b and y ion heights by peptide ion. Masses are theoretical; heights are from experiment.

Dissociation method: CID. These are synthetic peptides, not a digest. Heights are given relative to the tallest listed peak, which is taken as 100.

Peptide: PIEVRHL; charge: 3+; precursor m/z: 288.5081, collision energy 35
[132.102,15.0] = y(1)
[211.144,21.0] = b(2)
[213.135,1.0] = y(3)++
[262.669,88.0] = y(4)++
[269.161,3.0] = y(2)
[298.182,3.0] = b(5)++
[327.190,18.0] = y(5)++
[340.187,26.0] = b(3)
[366.711,100.0] = b(6)++
[383.732,45.0] = y(6)++
[425.262,1.0] = y(3)
[524.330,2.0] = y(4)

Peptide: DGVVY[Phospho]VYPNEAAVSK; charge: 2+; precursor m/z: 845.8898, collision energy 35
[272.124,5.0] = b(3)
[333.213,6.0] = y(3)
[359.690,3.0] = y(7)++
[371.193,7.0] = b(4)
[404.250,2.0] = y(4)
[408.217,1.0] = y(8)++
[475.287,3.0] = y(5)
[539.282,66.0] = y(10)++
[604.330,5.0] = y(6)
[614.222,20.0] = b(5)
[660.797,2.0] = y(11)++
[710.331,38.0] = y(12)++
[713.291,38.0] = b(6)
[718.373,6.0] = y(7)
[759.866,8.0] = y(13)++
[788.376,11.0] = y(14)++
[815.426,100.0] = y(8)
[876.354,30.0] = b(7)
[973.407,8.0] = b(8)
[978.489,71.0] = y(9)
[1077.557,33.0] = y(10)
[1087.450,7.0] = b(9)
[1216.492,2.0] = b(10)
[1287.529,4.0] = b(11)
[1320.587,26.0] = y(11)
[1358.566,5.0] = b(12)
[1419.656,5.0] = y(12)
[1457.635,7.0] = b(13)
[1544.667,3.0] = b(14)

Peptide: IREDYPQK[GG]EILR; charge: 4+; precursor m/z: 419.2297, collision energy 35
[135.600,6.0] = b(2)++
[175.119,2.0] = y(1)
[201.147,2.0] = y(3)++
[257.635,4.0] = b(4)++
[270.192,2.0] = b(2)
[288.203,20.0] = y(2)
[300.847,1.0] = y(6)+++
[333.198,38.0] = y(7)+++
[339.166,22.0] = b(5)++
[382.196,14.0] = b(8)+++
[386.737,13.0] = y(5)++
[387.693,9.0] = b(6)++
[399.235,4.0] = b(3)
[401.287,20.0] = y(3)
[425.211,2.0] = b(9)+++
[450.767,5.0] = y(6)++
[451.722,8.0] = b(7)++
[462.905,4.0] = b(10)+++
[499.293,100.0] = y(7)++
[514.262,18.0] = b(4)
[520.943,9.0] = y(11)+++
[530.330,6.0] = y(4)
[572.791,3.0] = b(8)++
[580.825,5.0] = y(8)++
[637.312,16.0] = b(9)++
[638.338,3.0] = y(9)++
[677.325,20.0] = b(5)